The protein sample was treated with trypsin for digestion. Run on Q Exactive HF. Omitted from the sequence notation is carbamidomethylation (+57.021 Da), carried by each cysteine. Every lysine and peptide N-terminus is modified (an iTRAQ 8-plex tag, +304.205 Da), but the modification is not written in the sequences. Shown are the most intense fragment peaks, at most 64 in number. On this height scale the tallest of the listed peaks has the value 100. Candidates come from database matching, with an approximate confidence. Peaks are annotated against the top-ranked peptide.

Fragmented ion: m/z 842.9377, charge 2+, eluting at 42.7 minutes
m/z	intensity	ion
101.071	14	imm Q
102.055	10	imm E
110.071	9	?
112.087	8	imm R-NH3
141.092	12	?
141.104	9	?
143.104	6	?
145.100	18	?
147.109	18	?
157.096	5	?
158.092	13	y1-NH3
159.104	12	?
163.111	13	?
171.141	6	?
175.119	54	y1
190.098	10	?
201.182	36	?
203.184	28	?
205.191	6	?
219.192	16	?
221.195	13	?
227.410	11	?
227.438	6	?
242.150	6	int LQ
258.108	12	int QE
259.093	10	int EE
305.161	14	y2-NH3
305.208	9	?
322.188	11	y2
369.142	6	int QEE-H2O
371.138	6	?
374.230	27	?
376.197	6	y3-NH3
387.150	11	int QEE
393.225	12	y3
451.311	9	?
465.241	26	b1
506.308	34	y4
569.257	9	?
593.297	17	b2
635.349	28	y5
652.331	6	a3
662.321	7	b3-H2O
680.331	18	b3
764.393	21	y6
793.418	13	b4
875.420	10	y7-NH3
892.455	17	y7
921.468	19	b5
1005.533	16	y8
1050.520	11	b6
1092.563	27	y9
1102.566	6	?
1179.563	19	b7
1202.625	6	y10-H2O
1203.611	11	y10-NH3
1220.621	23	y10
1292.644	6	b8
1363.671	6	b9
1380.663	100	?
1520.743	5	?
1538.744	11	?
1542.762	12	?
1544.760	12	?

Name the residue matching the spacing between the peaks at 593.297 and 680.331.
They sit 87.034 apart, and that matches serine (S) (residue mass 87.032).

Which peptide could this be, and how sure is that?
CQSLQEELAFR
How sure: high

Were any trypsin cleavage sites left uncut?
No site was missed.

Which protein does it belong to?
Lamin-B2 (LMNB2, A0A452EGB7), residues 212 to 222; the same sequence is also encoded elsewhere (other genes: 1).